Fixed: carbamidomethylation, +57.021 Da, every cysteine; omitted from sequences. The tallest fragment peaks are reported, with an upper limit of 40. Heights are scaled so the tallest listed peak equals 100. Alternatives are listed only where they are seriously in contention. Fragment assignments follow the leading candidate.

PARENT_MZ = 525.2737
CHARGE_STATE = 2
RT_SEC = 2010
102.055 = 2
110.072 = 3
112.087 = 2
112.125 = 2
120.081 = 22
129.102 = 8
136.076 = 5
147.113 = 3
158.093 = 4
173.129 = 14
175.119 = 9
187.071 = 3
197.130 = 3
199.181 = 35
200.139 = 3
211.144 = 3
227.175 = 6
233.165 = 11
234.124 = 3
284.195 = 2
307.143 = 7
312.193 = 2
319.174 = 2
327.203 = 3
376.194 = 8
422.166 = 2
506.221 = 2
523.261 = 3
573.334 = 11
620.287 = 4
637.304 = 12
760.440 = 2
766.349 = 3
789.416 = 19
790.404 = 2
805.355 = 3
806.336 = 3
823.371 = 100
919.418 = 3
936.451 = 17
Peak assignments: y1 +R at 175.119; y3 +GS at 319.174; y4 +G at 376.194; y5 +F at 523.261; y6 +N at 637.304; y7 +E at 766.349; y8 +G at 823.371; y9 +I at 936.451; b2 +II at 227.175; b3 +G at 284.195; y1-NH3 at 158.093; y6-NH3 at 620.287; y8-H2O at 805.355; y8-NH3 at 806.336; y9-NH3 at 919.418; a2 at 199.181; internal GE at 187.071; E immonium at 102.055; R-NH3 immonium at 112.087; F immonium at 120.081
ID: IIGENFGGSR
Posterior probability: 99%
Not ruled out: none
Molecular formula: C45H72N14O15; Cleavages seen: 8 of 9; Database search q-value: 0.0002; Protein: Transglutaminase (TPE_0769, S5ZT21); Residues: 158-167; Precursor neutral mass: 1048.533 Da; Order not fixed by the main ion series: G8-S9

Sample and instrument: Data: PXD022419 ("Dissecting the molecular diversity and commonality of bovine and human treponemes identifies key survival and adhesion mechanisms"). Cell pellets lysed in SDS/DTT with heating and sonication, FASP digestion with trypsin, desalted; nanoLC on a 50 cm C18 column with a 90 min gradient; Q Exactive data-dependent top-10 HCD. The sample: organism: Treponema pedis; material: cell pellet. Protease used: trypsin. Instrument of acquisition: Q Exactive.